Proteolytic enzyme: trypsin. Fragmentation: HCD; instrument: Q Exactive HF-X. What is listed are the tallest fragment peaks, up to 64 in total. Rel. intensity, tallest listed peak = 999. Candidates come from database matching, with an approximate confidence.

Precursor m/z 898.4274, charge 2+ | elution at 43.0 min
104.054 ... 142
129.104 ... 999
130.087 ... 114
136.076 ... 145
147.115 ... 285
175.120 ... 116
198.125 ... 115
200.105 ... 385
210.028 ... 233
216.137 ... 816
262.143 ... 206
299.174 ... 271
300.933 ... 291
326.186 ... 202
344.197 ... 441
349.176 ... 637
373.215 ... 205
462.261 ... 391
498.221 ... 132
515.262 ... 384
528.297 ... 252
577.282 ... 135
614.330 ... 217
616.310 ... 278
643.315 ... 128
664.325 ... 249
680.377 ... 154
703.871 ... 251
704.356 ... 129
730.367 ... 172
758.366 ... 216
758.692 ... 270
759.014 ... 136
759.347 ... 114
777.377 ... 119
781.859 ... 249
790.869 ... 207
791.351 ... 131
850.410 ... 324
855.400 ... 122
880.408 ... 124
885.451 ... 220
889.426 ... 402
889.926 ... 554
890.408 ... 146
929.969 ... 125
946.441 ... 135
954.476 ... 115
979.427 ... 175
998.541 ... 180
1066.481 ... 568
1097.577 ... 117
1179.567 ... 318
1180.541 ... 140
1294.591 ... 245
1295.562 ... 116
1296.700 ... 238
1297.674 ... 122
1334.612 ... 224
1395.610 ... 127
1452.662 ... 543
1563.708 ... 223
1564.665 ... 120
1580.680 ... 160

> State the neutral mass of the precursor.
It is 1794.840 Da, since (m/z − 1.00728) × 2 gives that value.

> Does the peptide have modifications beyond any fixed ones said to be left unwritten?
No, none to report.

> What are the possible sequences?
1. SKQGTDLSEWSDISDK, 0.90

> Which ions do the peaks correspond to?
mz,ion
147.115,y1
262.143,y2
349.176,y3
462.261,y4
577.282,y5
664.325,y6
850.410,y7
1066.481,y9
1179.567,y10
1294.591,y11
1452.662,y13
790.869,y14++
216.137,b2
344.197,b3
730.367,b7
946.441,b9
1334.612,b12
129.104,y1-H2O
130.087,y1-NH3
1563.708,y14-NH3
781.859,y14-H2O++
198.125,b2-H2O
326.186,b3-H2O
759.347,b14-NH3++
889.426,p-H2O++
889.926,p-NH3++

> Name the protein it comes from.
CamS family sex pheromone protein (KII88_06950, A0AB35G0G3, Leuconostoc gelidum), residues 248 to 263.

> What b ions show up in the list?
b2, b3, b7, b9 and b12.

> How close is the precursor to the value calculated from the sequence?
Calc. m/z 898.4209, error +7.3 ppm.